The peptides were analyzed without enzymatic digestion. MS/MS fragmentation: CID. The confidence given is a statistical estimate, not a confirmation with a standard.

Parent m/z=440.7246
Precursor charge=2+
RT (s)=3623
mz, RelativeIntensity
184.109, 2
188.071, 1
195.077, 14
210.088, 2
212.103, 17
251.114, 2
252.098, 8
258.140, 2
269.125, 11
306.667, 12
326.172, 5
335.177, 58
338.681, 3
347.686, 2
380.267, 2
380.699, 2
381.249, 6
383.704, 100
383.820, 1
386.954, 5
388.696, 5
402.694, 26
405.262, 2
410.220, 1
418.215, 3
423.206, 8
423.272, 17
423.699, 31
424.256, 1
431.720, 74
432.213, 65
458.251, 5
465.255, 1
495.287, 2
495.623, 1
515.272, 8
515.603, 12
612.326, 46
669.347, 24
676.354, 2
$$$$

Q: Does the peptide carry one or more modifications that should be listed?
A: The answer is no.

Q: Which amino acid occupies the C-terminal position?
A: Tryptophan, i.e. W.

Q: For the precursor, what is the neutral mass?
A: M = (m/z − 1.00728) × 2 = 879.435 Da.

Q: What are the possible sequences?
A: NPGPGPRW [99%]

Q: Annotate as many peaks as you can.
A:
ion	m/z
a2	184.109
b2-NH3	195.077
b2	212.103
b3-H2O	251.114
b3-NH3	252.098
y4²⁺	258.140
b3	269.125
y5²⁺	306.667
y6²⁺	335.177
b7²⁺	338.681
y7²⁺	383.704
p-H2O²⁺	431.720
p-NH3²⁺	432.213
y3	458.251
y4	515.272
y5	612.326
y6	669.347
b7	676.354

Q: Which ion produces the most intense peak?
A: The m/z 383.704 peak is y7²⁺, meaning the last 7 residues (PGPGPRW), charge 2+.

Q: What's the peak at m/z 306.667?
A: The peak at m/z 306.667 comes from y5²⁺, that is, the last 5 residues (PGPRW), charge 2+.

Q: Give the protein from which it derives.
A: Ornithine decarboxylase antizyme 1 (OAZ1, P54368), residues 59 to 66.